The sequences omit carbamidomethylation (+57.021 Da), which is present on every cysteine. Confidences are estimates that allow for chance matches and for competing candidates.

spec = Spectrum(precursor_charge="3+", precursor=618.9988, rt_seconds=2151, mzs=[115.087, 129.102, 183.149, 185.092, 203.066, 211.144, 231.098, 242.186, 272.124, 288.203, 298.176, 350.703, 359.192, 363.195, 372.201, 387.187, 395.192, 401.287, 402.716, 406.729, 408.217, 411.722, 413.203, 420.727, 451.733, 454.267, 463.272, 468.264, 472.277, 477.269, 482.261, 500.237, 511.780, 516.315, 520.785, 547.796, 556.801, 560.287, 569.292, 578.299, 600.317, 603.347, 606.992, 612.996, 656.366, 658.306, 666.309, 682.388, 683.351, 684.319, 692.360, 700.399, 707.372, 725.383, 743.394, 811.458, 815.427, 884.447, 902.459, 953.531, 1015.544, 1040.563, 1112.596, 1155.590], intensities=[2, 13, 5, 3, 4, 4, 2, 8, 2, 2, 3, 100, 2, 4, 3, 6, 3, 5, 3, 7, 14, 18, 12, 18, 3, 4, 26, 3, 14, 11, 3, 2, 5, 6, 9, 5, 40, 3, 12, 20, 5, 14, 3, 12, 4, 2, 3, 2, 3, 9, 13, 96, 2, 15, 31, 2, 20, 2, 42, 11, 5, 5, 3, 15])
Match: IKTEPSSPLSDPSDIIR
Confidence in the match: very high, 99%
Lower-ranked matches: nothing close
Monoisotopic mass: 1853.9735 Da
Precursor error: +0.6 ppm
Bond coverage: 12 of 16
Neutral mass: 1853.975 Da
Stretches of unproven order: I1-K2, T3-E4, P5-S6, I16-R17
Interpreted peaks: [(183.149, "int. PL-CO"), (185.092, "int. PS"), (203.066, "int. SD"), (211.144, "int. PL"), (231.098, "int. TE"), (242.186, "b2"), (272.124, "int. PSS"), (288.203, "y2"), (298.176, "int. SPL"), (350.703, "y6++"), (359.192, "int. KTE"), (363.195, "b7-H2O++"), (372.201, "b7++"), (401.287, "y3"), (408.217, "y7++"), (411.722, "b8-H2O++"), (413.203, "int. PLSD"), (420.727, "b8++"), (451.733, "y8++"), (454.267, "b4-H2O"), (468.264, "b9-H2O++"), (472.277, "b4"), (477.269, "b9++"), (482.261, "int. PSSPL"), (511.780, "b10-H2O++"), (516.315, "y4"), (520.785, "b10++"), (547.796, "y10-H2O++"), (556.801, "y10++"), (569.292, "b11-H2O++"), (578.299, "b11++"), (600.317, "y11++"), (603.347, "y5"), (612.996, "precursor-H2O+++"), (656.366, "b6"), (682.388, "y6-H2O"), (683.351, "y13-H2O++"), (692.360, "y13++"), (700.399, "y6"), (725.383, "b7-H2O"), (743.394, "b7"), (815.427, "y7"), (884.447, "y8-H2O"), (902.459, "y8"), (953.531, "b9"), (1015.544, "y9"), (1040.563, "b10"), (1112.596, "y10"), (1155.590, "b11")]

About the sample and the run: Sample details: run type: standard. Note that fragmentation was by HCD. These are synthetic peptides, not a digest.